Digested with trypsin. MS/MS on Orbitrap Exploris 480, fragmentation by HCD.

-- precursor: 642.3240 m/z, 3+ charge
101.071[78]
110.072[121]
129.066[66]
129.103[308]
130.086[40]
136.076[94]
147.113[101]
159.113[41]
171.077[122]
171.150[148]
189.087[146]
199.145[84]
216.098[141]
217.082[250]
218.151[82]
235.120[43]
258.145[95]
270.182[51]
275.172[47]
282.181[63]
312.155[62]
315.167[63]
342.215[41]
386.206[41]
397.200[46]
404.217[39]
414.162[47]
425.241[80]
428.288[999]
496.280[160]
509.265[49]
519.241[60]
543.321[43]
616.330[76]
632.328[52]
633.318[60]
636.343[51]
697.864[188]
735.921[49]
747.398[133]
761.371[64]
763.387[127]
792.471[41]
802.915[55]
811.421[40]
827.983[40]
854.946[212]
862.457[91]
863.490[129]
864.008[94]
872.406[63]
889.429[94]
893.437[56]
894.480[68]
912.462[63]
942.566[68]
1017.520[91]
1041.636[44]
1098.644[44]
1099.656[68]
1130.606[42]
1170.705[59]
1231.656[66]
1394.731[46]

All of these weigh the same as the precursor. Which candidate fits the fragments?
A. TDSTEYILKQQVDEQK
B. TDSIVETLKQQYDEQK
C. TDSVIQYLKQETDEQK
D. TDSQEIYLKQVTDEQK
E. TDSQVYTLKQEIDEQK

E = TDSQVYTLKQEIDEQK.

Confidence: 99%
Marked peaks: 147.113 y1; 275.172 y2; 404.217 y3; 519.241 y4; 632.328 y5; 761.371 y6; 889.429 y7; 1017.520 y8; 509.265 y8^2+; 1130.606 y9; 1231.656 y10; 616.330 y10^2+; 1394.731 y11; 697.864 y11^2+; 747.398 y12^2+; 811.421 y13^2+; 854.946 y14^2+; 912.462 y15^2+; 217.082 b2; 129.103 y1-H2O; 130.086 y1-NH3; 258.145 y2-NH3; 386.206 y3-H2O; 872.406 y7-NH3; 802.915 y13-NH3^2+; 414.162 b4-H2O; 189.087 a2; 315.167 int SQV; 101.071 imm(Q); 136.076 imm(Y)